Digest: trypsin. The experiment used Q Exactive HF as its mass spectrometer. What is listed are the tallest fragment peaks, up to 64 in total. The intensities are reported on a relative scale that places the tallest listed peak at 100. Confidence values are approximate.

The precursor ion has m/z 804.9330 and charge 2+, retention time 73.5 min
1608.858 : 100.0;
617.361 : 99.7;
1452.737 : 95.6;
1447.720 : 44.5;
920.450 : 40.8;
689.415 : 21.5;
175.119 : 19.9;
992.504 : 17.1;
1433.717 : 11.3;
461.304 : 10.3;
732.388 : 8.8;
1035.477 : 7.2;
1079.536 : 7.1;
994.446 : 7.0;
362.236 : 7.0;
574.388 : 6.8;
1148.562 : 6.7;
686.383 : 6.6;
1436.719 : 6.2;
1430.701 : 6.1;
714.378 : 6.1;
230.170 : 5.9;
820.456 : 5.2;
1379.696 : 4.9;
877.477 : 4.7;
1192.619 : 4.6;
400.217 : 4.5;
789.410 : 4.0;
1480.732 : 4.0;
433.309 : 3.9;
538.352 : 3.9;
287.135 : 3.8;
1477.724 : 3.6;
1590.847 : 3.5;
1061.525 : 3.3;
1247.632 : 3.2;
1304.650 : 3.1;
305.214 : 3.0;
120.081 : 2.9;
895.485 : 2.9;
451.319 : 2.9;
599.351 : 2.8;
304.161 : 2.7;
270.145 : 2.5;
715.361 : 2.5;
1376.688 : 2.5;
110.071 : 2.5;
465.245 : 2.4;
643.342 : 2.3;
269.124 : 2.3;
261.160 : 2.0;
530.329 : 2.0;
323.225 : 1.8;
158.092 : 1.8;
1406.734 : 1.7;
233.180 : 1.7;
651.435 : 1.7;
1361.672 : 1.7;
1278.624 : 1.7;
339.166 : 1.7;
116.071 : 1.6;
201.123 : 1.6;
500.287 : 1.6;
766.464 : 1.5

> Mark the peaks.
175.12: y1 +R | 304.16: y2 +E | 530.33: y4 +LI | 617.36: y5 +S | 732.39: y6 +N[Deamidated] | 789.41: y7 +G | 920.45: y8 +M | 1035.48: y9 +D | 1148.56: y10 +I | 1247.63: y11 +V | 362.24: b1 +[TMTpro]-G | 461.30: b2 +V | 574.39: b3 +I | 689.42: b4 +D | 820.46: b5 +M | 877.48: b6 +G | 992.50: b7 +N[Deamidated] | 1079.54: b8 +S | 1192.62: b9 +L | 158.09: y1-NH3 | 287.14: y2-NH3 | 400.22: y3-NH3 | 599.35: y5-H2O | 714.38: y6-H2O | 715.36: y6-NH3 | 1061.53: b8-H2O | 433.31: a2 | 1608.86: p | 201.12: int(SL) | 305.21: intact tag

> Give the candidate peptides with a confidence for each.
- [TMTpro]-GVIDMGN[Deamidated]SLIER	near certain, 99%

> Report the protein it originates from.
Spectrin alpha chain, non-erythrocytic 1 (Sptan1, P16086), residues 1608 to 1619; number of other genes with the same peptide: 2.